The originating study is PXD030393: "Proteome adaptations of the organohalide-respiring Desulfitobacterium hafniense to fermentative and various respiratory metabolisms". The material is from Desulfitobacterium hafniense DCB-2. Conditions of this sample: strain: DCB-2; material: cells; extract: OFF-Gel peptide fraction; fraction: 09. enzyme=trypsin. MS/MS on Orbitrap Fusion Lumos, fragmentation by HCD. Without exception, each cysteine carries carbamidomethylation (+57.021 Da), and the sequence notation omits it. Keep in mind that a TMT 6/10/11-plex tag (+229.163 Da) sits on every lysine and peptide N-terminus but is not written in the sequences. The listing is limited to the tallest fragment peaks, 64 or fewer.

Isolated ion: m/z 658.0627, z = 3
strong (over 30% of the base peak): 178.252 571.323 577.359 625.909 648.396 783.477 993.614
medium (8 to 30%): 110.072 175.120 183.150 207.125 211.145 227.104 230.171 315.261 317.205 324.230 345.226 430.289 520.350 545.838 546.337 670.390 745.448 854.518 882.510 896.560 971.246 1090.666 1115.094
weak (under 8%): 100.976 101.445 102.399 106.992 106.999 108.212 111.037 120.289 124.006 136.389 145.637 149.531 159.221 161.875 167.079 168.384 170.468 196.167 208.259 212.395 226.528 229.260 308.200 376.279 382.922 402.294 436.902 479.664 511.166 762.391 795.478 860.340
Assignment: SIFAPHPPILVPEIGR (confident, 99%)
Modified residues: only the fixed ones | Calculated mass: 1971.1509 Da | Precursor error: +7.8 ppm | Cleavages seen: 13 of 15 | Source protein: AMMECR1 domain protein (Dhaf_2680, B8FW94) | Measured neutral mass: 1971.166 Da | Stretches of unproven order: P12-E13, I14-G15
Fragment assignments: 110.072 immonium H; 175.120 y1+; 183.150 internal PI-CO; 211.145 internal PI; 227.104 internal PE; 230.171 cleaved tag; 308.200 internal PPI; 317.205 b1+; 324.230 internal PIL; 345.226 y3+; 402.294 a2+; 430.289 b2+; 520.350 internal PPILV; 545.838 y10++; 546.337 y10++ isotope; 571.323 y5+; 577.359 b3+; 648.396 b4+; 670.390 y6+; 745.448 b5+; 783.477 y7+; 854.518 a6+; 882.510 b6+; 896.560 y8+; 993.614 y9+; 1090.666 y10+